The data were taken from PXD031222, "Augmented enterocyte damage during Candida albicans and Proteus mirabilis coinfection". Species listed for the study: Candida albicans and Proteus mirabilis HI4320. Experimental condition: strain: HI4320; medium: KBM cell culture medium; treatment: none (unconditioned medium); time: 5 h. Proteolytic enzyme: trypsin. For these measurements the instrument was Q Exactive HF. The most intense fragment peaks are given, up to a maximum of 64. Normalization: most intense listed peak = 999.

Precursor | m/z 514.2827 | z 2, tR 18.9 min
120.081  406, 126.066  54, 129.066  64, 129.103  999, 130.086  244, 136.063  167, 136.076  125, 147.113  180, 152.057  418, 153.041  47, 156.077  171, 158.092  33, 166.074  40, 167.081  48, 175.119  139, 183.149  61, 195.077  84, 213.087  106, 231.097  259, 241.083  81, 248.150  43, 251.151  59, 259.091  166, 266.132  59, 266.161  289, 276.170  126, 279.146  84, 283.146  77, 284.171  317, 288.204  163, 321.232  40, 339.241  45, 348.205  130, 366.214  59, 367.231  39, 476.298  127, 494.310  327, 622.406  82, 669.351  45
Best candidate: EEFKPIHK
Chance of being right: 0.99
Mods: none | Error: +1.0 ppm | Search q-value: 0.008 | Source protein: Cysteine--tRNA ligase (cysS, B4F1M6) | Residues: 13-20 | Organism: Proteus mirabilis | Precursor neutral mass: 1026.551 Da | Order not fixed by the main ion series: P5-I6
Peak labels: 120.081 [Imm-F], 129.103 [y1-H2O], 130.086 [y1-NH3], 147.113 [y1], 231.097 [a2], 241.083 [b2-H2O], 259.091 [b2], 266.161 [y2-H2O], 284.171 [y2], 339.241 [int(KPI)], 348.205 [int(PIH)], 476.298 [y4-H2O], 494.310 [y4], 622.406 [y5]